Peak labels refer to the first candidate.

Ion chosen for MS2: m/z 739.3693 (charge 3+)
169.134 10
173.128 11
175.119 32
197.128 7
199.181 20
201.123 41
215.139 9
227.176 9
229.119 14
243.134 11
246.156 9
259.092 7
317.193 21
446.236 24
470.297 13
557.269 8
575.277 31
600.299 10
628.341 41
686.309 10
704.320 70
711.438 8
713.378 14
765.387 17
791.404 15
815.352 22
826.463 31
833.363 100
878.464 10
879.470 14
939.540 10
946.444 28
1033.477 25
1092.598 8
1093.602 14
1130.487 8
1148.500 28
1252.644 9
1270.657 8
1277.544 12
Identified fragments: b3-H2O++ 169.134; internal-SL-CO 173.128; y1+ 175.119; a2+ 199.181; internal-SL 201.123; internal-LE-CO 215.139; b2+ 227.176; internal-DI 229.119; internal-LE 243.134; y2+ 246.156; internal-EE 259.092; y3+ 317.193; y4+ 446.236; b4+ 470.297; y5-H2O+ 557.269; y5+ 575.277; y6-H2O+ 686.309; y6+ 704.320; b6+ 711.438; y7-H2O+ 815.352; b7+ 826.463; y7+ 833.363; b8+ 939.540; y8+ 946.444; y9+ 1033.477; y10-H2O+ 1130.487; y10+ 1148.500; b11-H2O+ 1252.644; b11+ 1270.657; y11+ 1277.544
Plausible peptides:
1. LLKDIQDLEDSLEEEEAAR (high, 99%)
Modified residues: none
Molecular formula: C93H154N24O38
Precursor mass error: +0.2 ppm
Share of listed intensity explained: 81%
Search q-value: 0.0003
Order not shown by the fragments: K3-D4, I5-Q6

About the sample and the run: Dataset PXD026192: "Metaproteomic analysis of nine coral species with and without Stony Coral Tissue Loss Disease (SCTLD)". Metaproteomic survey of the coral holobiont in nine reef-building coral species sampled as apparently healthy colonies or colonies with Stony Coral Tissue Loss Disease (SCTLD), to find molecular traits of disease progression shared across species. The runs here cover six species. Sample conditions: organism: Dichocoenia stokesii; material: coral nubbin (tissue with skeleton). Enzyme: trypsin. MS used: Orbitrap Fusion Lumos.